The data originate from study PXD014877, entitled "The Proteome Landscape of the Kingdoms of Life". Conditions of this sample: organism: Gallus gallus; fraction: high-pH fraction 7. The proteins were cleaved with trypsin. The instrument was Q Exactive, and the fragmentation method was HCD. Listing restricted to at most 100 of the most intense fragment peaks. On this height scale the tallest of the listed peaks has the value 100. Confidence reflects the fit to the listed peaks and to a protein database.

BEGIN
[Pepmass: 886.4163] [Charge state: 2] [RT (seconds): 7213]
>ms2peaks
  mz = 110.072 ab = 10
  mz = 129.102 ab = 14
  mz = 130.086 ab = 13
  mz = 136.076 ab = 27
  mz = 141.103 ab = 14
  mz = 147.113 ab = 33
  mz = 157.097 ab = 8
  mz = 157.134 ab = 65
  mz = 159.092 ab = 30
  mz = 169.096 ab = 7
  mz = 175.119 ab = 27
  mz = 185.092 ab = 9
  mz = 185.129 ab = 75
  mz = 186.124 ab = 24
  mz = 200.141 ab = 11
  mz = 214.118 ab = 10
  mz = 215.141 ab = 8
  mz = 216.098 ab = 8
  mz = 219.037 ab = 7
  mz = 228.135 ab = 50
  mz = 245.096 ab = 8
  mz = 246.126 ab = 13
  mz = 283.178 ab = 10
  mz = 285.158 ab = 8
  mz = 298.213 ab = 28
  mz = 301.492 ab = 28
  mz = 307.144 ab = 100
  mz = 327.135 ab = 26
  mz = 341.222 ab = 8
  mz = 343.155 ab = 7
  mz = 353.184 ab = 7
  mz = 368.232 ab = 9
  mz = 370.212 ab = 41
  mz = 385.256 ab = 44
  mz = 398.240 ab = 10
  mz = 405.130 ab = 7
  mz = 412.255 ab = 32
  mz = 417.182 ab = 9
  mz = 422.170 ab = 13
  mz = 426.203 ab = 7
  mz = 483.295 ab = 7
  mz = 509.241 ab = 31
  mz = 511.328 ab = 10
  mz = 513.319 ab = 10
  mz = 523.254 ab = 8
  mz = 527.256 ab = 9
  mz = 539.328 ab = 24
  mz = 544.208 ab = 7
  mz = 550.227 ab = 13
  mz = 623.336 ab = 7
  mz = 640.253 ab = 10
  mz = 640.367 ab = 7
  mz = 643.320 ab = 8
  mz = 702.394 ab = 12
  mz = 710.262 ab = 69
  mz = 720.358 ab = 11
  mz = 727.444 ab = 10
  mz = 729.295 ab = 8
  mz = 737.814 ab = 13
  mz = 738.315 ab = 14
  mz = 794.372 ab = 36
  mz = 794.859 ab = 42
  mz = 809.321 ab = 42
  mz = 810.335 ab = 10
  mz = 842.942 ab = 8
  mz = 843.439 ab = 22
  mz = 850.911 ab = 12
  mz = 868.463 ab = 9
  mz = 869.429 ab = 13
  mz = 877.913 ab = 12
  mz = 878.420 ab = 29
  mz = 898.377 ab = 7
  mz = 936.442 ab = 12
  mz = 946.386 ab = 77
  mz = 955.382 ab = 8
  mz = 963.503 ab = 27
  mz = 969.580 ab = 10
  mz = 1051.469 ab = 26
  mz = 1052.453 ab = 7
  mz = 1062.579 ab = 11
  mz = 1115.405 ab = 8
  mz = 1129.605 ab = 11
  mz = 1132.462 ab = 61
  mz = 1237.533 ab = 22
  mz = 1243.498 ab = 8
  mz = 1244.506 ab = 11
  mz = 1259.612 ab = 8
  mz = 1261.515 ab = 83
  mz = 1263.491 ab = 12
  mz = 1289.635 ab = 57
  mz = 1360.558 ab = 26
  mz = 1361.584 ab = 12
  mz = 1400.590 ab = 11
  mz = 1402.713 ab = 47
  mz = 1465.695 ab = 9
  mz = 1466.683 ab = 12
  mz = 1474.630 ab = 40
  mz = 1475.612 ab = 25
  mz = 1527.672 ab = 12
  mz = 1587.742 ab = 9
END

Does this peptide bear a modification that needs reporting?
Yes, record carbamidomethylation on C10 and carbamidomethylation on C13.

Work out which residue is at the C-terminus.
Residue: lysine (K).

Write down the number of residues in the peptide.
A total of 14 residues.

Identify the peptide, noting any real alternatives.
ALLNVEWHVC[+57.0215]QDC[+57.0215]K
Probability correct: 0.99

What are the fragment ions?
y(2) (307.144); y(9) (1261.515); y(7) (946.386); b(2) (185.129); y(5) (710.262); a(2) (157.134); y(8) (1132.462); int LN (228.135); y(6) (809.321); y(11) (1474.630); y(12)++ (794.372); y(1) (147.113); b(4) (412.255); immonium W (159.092); b(3) (298.213); b(8) (963.503); y(10) (1360.558); int NV-CO (186.124); y(1)-H2O (129.102); y(11)++ 13C (738.315); y(11)++ (737.814); y(3) (422.170); y(1)-NH3 (130.086); y(4) (550.227); parent-NH3++ (877.913); y(13)++ (850.911); int LN-CO (200.141); y(9)-NH3 (1244.506); b(9) (1062.579); b(5) (511.328); int NV (214.118); immonium H (110.072); b(12) (1465.695); y(11)-NH3++ (729.295); y(9)-H2O (1243.498); b(6)-NH3 (623.336); b(6) (640.367)

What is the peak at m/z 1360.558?
m/z 1360.558 is identified as y(10), representing the last 10 residues (VEWHVCQDCK), charge 1+.